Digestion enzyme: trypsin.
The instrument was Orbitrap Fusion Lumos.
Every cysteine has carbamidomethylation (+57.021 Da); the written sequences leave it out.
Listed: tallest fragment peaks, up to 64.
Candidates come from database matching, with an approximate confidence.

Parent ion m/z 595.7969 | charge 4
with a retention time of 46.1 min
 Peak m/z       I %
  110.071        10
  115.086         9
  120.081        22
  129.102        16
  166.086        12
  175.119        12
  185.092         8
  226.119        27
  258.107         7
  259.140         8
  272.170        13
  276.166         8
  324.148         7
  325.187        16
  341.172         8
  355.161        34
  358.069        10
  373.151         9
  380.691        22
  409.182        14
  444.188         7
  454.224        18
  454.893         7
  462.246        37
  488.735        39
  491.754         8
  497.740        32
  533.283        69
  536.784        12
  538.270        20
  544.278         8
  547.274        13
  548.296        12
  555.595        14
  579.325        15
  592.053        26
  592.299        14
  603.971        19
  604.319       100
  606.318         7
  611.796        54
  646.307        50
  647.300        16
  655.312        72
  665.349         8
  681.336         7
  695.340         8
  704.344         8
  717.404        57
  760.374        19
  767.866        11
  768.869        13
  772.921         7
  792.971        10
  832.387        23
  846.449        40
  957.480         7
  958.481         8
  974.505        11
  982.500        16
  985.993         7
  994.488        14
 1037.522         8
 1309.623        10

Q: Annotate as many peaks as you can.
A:
| m/z | ion |
|---|---|
| 110.071 | H immonium |
| 120.081 | F immonium |
| 175.119 | y1+ |
| 185.092 | internal SP |
| 226.119 | internal PQ |
| 258.107 | internal QE |
| 259.140 | y2-NH3+ |
| 276.166 | y2+ |
| 324.148 | b6++ |
| 355.161 | internal PQE |
| 380.691 | b7++ |
| 409.182 | b4+ |
| 454.224 | b8++ |
| 462.246 | y3+ |
| 488.735 | b9-H2O++ |
| 497.740 | b9++ |
| 533.283 | y4+ |
| 538.270 | b10-H2O++ |
| 547.274 | b10++ |
| 604.319 | y5+ |
| 611.796 | b11++ |
| 646.307 | b12-H2O++ |
| 655.312 | b12++ |
| 717.404 | y6+ |
| 760.374 | b7+ |
| 767.866 | b14++ |
| 832.387 | b15++ |
| 846.449 | y7+ |
| 957.480 | y8-NH3+ |
| 958.481 | y8-NH3+ isotope |
| 974.505 | y8+ |
| 1309.623 | b12+ |

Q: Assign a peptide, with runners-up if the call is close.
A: HGVDTHLFSVESPQELAAWTR
Match confidence: 0.99
Other possibilities: none